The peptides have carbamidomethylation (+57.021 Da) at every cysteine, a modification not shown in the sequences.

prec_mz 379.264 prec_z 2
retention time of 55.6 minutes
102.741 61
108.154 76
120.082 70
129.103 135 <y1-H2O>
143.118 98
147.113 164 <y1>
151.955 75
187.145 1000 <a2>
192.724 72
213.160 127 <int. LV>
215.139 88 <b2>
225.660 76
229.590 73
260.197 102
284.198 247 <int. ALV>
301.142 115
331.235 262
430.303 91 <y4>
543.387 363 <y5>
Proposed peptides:
* LTLALVK | 40%
* TLLVALK | 15%
* something else | 45%
Observed mass: 756.513 Da

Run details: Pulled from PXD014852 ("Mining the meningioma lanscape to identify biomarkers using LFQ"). Taxonomy: Homo sapiens. The peptides come from proteins digested with trypsin. For these measurements the instrument was Q Exactive and fragmentation was done by HCD.